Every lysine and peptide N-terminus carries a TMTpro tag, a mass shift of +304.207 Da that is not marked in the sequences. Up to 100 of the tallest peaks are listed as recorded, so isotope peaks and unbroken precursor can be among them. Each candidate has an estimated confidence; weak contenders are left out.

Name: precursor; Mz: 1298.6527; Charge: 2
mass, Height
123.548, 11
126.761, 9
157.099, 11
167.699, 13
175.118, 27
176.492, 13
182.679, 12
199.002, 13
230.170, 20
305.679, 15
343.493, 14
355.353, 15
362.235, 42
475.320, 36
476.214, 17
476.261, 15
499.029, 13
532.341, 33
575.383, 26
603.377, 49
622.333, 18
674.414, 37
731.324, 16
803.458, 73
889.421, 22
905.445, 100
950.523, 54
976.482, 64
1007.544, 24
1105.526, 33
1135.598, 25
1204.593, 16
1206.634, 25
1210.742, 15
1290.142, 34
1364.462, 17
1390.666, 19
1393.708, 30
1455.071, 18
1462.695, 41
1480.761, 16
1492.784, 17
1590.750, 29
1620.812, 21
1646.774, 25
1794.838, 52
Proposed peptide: GLGAAEFGGAAGEVEAPGETFAQR
Estimated confidence: almost certain
Not ruled out: nothing close
Mods: only the fixed ones
Chemical formula: C107[13C]7H175N29[15N]2O38
Backbone bonds with an ion: 16 of 23
Protein's organism: Mus musculus
Observed mass: 2595.291 Da
Peaks accounted for: 175.12 (y(1)), 362.24 (b(1)), 475.32 (b(2)), 532.34 (b(3)), 575.38 (a(4)), 603.38 (b(4)), 622.33 (y(5)), 674.41 (b(5)), 803.46 (b(6)), 905.45 (y(8)), 950.52 (b(7)), 976.48 (y(9)), 1007.54 (b(8)), 1105.53 (y(10)), 1135.60 (b(10)), 1204.59 (y(11)), 1206.63 (b(11)), 1290.14 (precursor-NH3++), 1390.67 (y(13)), 1620.81 (b(15)), 1646.77 (y(17))

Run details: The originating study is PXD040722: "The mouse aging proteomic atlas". Source organism: Mus musculus. Conditions of this sample: strain: C57BL/6J; genotype: wild type; mixed in run: ages 6, 15, 24 and 30 months. Proteolysis: trypsin. Spectrometer: Orbitrap Fusion Lumos.